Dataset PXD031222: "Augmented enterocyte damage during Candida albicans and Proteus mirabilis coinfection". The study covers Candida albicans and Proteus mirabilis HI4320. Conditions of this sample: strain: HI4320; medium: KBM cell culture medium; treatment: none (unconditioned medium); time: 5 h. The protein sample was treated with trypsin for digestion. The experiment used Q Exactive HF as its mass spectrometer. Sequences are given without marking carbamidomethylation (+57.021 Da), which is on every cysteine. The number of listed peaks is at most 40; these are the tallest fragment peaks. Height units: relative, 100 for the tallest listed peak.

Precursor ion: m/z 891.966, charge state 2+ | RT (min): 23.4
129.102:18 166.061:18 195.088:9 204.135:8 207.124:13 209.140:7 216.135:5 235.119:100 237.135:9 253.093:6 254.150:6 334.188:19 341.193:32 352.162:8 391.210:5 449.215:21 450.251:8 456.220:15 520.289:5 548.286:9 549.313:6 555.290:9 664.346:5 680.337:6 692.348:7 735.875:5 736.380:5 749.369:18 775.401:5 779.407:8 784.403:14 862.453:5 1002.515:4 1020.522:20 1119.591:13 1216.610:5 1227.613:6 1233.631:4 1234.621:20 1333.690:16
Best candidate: SKPHVN[+0.9840]VGTIGHVDHGK
Confidence: firm
Share of listed intensity explained: 88%; Cleavages seen: 13 of 16; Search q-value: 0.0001; From protein: Elongation factor Tu (tufB, B4F1I0); Location: 9-25; Species: Proteus mirabilis; Precursor neutral mass: 1781.917 Da
Identified fragments:
129.102 y1-H2O
195.088 internal-GH
204.135 y2
207.124 internal-PH-CO
209.140 internal-HV-CO
216.135 b2
235.119 internal-PH
237.135 internal-HV
253.093 internal-DH
334.188 internal-PHV
341.193 y3
352.162 internal-HVN[+0.9840]
449.215 internal-PHVN[+0.9840]
450.251 b4
456.220 y4
548.286 internal-PHVN[+0.9840]V
549.313 b5
555.290 y5
664.346 b6
692.348 y6
735.875 y14^2
736.380 y14^2 iso1
749.369 y7
775.401 y15-H2O^2
784.403 y15^2
862.453 y8
1002.515 y10-H2O
1020.522 y10
1119.591 y11
1216.610 y12-H2O
1234.621 y12
1333.690 y13